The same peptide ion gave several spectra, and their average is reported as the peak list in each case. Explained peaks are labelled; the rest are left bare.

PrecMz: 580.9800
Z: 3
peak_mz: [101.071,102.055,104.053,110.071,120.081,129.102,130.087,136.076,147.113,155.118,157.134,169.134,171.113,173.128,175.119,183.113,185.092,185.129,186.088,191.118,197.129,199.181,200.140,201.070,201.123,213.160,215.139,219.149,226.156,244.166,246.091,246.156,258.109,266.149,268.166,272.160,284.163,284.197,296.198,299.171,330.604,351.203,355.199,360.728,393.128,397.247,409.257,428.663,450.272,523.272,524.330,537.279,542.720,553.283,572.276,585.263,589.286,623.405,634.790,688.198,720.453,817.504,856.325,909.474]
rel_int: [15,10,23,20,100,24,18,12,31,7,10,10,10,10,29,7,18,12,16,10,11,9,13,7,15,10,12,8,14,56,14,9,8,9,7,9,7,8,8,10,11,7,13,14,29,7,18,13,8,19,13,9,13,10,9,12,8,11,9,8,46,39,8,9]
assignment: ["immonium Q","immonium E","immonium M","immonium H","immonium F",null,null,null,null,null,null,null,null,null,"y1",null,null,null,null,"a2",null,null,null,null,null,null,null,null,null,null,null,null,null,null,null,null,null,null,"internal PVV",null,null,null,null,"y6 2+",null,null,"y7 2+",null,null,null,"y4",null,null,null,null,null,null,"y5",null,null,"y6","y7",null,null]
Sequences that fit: {"FAQEMGFLPPVVHIR": "fairly confident, 90%"}
Modified residues: none; Elemental formula: C82H125N21O19S; Bonds covered: 5 of 14; Protein: Flagellar biosynthesis protein FlhA (flhA, P76298); Protein positions: 394-408; Residues whose order the peaks leave open: F1-L8, V12-I14

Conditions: The sample is from Escherichia coli. The fragments were produced by HCD.